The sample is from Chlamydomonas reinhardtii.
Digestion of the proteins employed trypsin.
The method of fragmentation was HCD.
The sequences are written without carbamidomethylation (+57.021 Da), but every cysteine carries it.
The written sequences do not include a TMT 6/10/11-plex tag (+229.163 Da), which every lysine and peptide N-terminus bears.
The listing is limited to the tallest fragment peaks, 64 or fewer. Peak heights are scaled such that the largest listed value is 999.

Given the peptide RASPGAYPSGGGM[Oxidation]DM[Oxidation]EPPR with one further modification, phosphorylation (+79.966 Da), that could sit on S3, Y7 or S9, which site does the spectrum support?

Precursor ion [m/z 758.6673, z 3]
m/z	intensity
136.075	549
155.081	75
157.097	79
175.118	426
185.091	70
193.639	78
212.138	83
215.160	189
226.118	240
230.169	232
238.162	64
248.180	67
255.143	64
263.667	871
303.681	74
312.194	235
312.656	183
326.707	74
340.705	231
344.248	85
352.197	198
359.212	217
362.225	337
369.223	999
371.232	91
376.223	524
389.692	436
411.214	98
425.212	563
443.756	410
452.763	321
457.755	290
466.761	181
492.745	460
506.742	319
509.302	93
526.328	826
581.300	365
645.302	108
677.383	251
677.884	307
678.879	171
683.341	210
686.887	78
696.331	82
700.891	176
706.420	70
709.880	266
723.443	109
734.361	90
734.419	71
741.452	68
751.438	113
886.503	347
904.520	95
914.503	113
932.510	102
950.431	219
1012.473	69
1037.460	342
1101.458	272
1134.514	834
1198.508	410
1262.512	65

S3 is the site: RAS[Phospho]PGAYPSGGGM[Oxidation]DM[Oxidation]EPPR. On the basis of b3++ at 312.656, b5++ at 389.692 and b6++ at 425.212, the site that fits is S3, not Y7. The assignment to S3 agrees with b5++ at 389.692, b6++ at 425.212 and b7++ at 506.742, while the assignment to S9 does not.

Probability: 0.99
Interpreted peaks:
175.12,y1
369.22,y3
645.30,y5
1262.51,y12
193.64,b1++
312.66,b3++
389.69,b5++
425.21,b6++
1012.47,b7
506.74,b7++
255.14,y2-NH3
352.20,y3-NH3
581.30,y5-CH4SO
696.33,y6-CH4SO
1101.46,y11-CH4SO
1198.51,y12-CH4SO
526.33,b3-H3PO4
263.67,b3-H3PO4++
312.19,b4-H3PO4++
340.71,b5-H3PO4++
751.44,b6-H3PO4
376.22,b6-H3PO4++
914.50,b7-H3PO4
457.76,b7-H3PO4++
155.08,int PG
157.10,int PS-CO
185.09,int PS
226.12,int PGA
136.08,imm. Y
230.17,cleaved tag